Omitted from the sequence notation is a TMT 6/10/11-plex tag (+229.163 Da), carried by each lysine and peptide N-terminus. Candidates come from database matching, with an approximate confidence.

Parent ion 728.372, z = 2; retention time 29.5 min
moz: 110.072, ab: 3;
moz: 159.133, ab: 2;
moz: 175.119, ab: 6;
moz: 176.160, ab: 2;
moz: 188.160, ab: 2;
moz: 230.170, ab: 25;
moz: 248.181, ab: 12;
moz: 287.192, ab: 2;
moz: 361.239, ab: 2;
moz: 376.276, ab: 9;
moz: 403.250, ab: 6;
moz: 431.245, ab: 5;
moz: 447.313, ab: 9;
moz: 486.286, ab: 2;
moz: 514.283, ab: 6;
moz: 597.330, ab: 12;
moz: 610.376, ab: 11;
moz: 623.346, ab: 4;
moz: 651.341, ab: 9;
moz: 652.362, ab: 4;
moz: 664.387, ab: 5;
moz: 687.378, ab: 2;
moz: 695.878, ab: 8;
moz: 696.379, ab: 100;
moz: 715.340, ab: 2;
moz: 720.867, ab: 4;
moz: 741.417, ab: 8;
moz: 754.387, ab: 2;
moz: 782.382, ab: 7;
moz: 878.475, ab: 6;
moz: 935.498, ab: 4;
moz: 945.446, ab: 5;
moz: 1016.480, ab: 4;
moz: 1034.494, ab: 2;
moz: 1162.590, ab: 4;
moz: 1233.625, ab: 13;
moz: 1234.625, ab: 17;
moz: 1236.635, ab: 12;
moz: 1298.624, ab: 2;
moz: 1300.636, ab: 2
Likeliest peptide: GGSM(ox)HMYAK
Probability correct: 99%
PTMs: oxidation on M4 | Monoisotopic mass: 1454.7416 Da | Explained intensity: 63% | Bonds covered: 7 of 8 | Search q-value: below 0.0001 | Observed mass: 1454.729 Da
Fragment ions:
* 376.28 = y1
* 447.31 = y2
* 610.38 = y3
* 741.42 = y4
* 878.48 = y5
* 287.19 = b1
* 431.25 = b3
* 715.34 = b5
* 514.28 = b4-CH4SO
* 651.34 = b5-CH4SO
* 782.38 = b6-CH4SO
* 945.45 = b7-CH4SO
* 1016.48 = b8-CH4SO
* 403.25 = a3
* 696.38 = precursor-CH4SO++
* 110.07 = immonium H
* 230.17 = tag ion

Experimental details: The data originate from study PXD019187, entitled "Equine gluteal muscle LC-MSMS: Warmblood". Organism of origin: Equus caballus. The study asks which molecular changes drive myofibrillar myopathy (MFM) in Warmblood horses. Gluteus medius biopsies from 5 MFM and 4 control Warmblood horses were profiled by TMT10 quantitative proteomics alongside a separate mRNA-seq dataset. The enzyme used for digestion was trypsin. Acquisition instrument: Q Exactive HF.